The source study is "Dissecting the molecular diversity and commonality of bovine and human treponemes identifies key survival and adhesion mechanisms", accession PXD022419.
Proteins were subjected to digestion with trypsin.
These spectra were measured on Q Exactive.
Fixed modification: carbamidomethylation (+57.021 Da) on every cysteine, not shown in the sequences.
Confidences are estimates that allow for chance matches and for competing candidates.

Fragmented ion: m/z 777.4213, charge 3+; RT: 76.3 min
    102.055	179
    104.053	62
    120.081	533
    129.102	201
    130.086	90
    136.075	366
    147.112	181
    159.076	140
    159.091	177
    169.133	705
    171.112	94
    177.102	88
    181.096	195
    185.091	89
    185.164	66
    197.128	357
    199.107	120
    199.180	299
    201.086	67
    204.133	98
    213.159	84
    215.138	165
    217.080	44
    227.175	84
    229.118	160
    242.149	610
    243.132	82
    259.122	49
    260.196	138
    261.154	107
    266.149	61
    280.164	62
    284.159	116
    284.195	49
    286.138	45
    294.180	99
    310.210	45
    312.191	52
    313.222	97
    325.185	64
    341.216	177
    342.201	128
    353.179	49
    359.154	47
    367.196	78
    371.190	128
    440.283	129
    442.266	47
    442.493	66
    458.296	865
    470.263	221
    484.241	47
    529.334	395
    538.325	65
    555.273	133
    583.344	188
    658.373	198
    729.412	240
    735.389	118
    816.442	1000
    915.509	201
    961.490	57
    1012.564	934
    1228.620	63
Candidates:
- GALVEILTTGFSEPVSAEAPTIK	99%
Modifications: none
Molecular formula: C105H172N24O35
Calculated mass: 2329.2417 Da
Backbone bonds with an ion: 13 of 22
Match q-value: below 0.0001
Observed mass: 2329.242 Da
Explained peaks:
    102.055	179 (immonium E)
    104.053	62 (?)
    120.081	533 (immonium F)
    129.102	201 (y1-H2O)
    130.086	90 (y1-NH3)
    136.075	366 (?)
    147.112	181 (y1)
    159.076	140 (TG internal)
    159.091	177 (?)
    169.133	705 (PV-CO internal)
    171.112	94 (PT-CO internal)
    177.102	88 (?)
    181.096	195 (PT-H2O internal)
    185.091	89 (?)
    185.164	66 (LV-CO internal)
    197.128	357 (PV internal)
    199.107	120 (PT internal)
    199.180	299 (IL-CO internal)
    201.086	67 (AE internal)
    204.133	98 (?)
    213.159	84 (LV internal)
    215.138	165 (LT internal)
    217.080	44 (SE internal)
    227.175	84 (IL internal)
    229.118	160 (VE internal)
    242.149	610 (b3)
    243.132	82 (EI internal)
    259.122	49 (?)
    260.196	138 (y2)
    261.154	107 (?)
    266.149	61 (PVS-H2O internal)
    280.164	62 (?)
    284.159	116 (PVS internal)
    284.195	49 (ALV internal)
    286.138	45 (?)
    294.180	99 (PTI-H2O internal)
    310.210	45 (?)
    312.191	52 (PTI internal)
    313.222	97 (a4)
    325.185	64 (?)
    341.216	177 (b4)
    342.201	128 (LVE internal)
    353.179	49 (?)
    359.154	47 (SAEA internal)
    367.196	78 (?)
    371.190	128 (?)
    440.283	129 (y4-H2O)
    442.266	47 (a5)
    442.493	66 (?)
    458.296	865 (y4)
    470.263	221 (b5)
    484.241	47 (PVSAE internal)
    529.334	395 (y5)
    538.325	65 (?)
    555.273	133 (PVSAEA internal)
    583.344	188 (b6)
    658.373	198 (y6)
    729.412	240 (y7)
    735.389	118 (?)
    816.442	1000 (y8)
    915.509	201 (y9)
    961.490	57 (?)
    1012.564	934 (y10)
    1228.620	63 (?)